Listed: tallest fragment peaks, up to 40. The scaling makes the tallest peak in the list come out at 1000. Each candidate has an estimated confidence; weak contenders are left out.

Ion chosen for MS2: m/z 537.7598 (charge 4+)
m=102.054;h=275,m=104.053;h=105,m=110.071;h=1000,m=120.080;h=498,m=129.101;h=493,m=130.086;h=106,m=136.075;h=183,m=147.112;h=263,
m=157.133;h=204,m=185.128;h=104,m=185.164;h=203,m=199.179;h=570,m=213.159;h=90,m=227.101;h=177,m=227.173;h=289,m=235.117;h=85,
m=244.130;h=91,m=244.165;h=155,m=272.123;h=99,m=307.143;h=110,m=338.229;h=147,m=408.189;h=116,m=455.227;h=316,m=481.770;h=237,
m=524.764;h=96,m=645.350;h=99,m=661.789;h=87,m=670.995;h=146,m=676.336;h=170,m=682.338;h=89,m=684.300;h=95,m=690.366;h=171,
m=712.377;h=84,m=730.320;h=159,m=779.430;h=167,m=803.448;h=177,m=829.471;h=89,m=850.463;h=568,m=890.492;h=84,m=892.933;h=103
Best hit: HPEIVLHLDHGDTFETC[+57.0215]K
ID confidence: firm
Mods: carbamidomethylation on C17
Calculated monoisotopic mass: 2147.0106 Da
Error: -0.2 ppm
Share of listed intensity explained: 47%
Backbone bonds with an ion: 10 of 17
Precursor neutral mass: 2147.010 Da
Explained peaks:
m=102.054;h=275 = immonium E,m=104.053;h=105 = unknown,m=110.071;h=1000 = immonium H,m=120.080;h=498 = immonium F,m=129.101;h=493 = y1-H2O,m=130.086;h=106 = y1-NH3,m=136.075;h=183 = unknown,m=147.112;h=263 = y1,
m=157.133;h=204 = unknown,m=185.128;h=104 = unknown,m=185.164;h=203 = unknown,m=199.179;h=570 = unknown,m=213.159;h=90 = unknown,m=227.101;h=177 = unknown,m=227.173;h=289 = unknown,m=235.117;h=85 = b2,
m=244.130;h=91 = unknown,m=244.165;h=155 = unknown,m=272.123;h=99 = unknown,m=307.143;h=110 = y2,m=338.229;h=147 = unknown,m=408.189;h=116 = y3,m=455.227;h=316 = b12+++,m=481.770;h=237 = unknown,
m=524.764;h=96 = unknown,m=645.350;h=99 = unknown,m=661.789;h=87 = y11++,m=670.995;h=146 = y17+++,m=676.336;h=170 = unknown,m=682.338;h=89 = b12++,m=684.300;h=95 = y5,m=690.366;h=171 = unknown,
m=712.377;h=84 = unknown,m=730.320;h=159 = y12++,m=779.430;h=167 = unknown,m=803.448;h=177 = unknown,m=829.471;h=89 = unknown,m=850.463;h=568 = unknown,m=890.492;h=84 = unknown,m=892.933;h=103 = y15++

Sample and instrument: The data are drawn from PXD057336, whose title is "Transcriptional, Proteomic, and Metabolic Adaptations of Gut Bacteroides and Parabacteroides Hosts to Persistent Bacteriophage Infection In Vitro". The protease used was trypsin. Acquired on Orbitrap Exploris 480 with HCD.